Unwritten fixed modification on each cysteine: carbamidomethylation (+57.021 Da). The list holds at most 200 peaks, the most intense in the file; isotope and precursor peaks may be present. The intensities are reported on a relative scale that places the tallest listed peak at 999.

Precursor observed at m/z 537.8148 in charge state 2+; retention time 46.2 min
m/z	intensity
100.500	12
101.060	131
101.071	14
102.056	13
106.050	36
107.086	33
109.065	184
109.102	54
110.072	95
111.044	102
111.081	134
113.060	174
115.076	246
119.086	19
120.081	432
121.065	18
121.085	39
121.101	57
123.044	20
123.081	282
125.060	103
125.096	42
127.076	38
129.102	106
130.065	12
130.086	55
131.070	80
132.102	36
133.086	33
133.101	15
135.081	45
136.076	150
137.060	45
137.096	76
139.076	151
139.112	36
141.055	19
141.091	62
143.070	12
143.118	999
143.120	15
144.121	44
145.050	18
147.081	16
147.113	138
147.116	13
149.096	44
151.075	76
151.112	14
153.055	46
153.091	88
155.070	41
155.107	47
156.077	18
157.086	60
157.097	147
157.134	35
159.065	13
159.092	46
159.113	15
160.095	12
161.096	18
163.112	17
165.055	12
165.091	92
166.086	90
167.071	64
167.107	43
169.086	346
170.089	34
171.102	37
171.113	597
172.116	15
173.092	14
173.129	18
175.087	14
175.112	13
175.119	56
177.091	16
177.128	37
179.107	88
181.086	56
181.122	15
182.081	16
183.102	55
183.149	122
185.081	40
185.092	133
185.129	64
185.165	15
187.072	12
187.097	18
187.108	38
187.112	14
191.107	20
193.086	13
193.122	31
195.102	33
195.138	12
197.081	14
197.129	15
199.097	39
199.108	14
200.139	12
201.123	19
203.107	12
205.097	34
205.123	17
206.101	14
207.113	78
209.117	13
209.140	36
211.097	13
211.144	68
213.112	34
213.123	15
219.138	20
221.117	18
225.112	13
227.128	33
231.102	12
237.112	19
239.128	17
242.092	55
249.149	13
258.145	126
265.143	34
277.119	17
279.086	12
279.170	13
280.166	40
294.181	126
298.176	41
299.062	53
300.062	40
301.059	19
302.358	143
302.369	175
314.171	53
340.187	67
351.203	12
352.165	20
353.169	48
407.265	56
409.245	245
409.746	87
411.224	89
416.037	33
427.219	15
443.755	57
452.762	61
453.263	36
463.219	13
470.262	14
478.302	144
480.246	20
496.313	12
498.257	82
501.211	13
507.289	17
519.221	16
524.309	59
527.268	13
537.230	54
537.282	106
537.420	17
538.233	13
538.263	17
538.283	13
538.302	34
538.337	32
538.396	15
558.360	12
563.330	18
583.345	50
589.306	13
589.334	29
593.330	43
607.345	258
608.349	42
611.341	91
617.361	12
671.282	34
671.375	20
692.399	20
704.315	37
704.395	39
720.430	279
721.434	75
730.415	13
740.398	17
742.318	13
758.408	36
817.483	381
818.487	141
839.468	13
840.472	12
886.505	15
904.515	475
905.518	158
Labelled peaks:
147.11  y1+ +K
294.18  y2+ +F
407.27  y3+ +L
478.30  y4+ +A
607.35  y5+ +E
720.43  y6+ +L
817.48  y7+ +P
409.25  y7++
904.52  y8+ +S
452.76  y8++
171.11  b2+ +AV
258.15  b3+ +S
129.10  y1-H2O+
130.09  y1-NH3+
589.33  y5-H2O+
886.51  y8-H2O+
443.76  y8-H2O++
143.12  a2+
157.10  internal SP-CO
157.13  internal AL-CO
159.11  internal VS-CO
183.15  internal PL-CO
185.09  internal SP
185.13  internal AL
187.11  internal VS
211.14  internal PL
280.17  internal SPL-H2O
298.18  internal SPL
314.17  internal LEA
340.19  internal PLE
411.22  internal PLEA
427.22  internal SPLE
524.31  internal PLEAL
671.38  internal PLEALF
102.06  imm. E
120.08  imm. F
121.09  imm. F 13C
144.12  a2+ 13C
172.12  b2+ 13C
409.75  y7++ 13C
453.26  y8++ 13C
608.35  y5+ 13C
721.43  y6+ 13C
818.49  y7+ 13C
905.52  y8+ 13C
Call: AVSPLEALFK
Est. probability: 0.99
Calculated monoisotopic mass: 1073.6121 Da | Precursor mass error: +2.7 ppm | Intensity explained: 48% | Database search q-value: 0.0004 | Observed mass: 1073.615 Da | Residues whose order the peaks leave open: A1-V2

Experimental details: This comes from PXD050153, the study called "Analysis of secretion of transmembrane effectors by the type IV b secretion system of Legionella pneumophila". Source organism: Legionella pneumophila. For digestion, trypsin was used. Tandem mass spectra were obtained on Q Exactive by means of HCD fragmentation.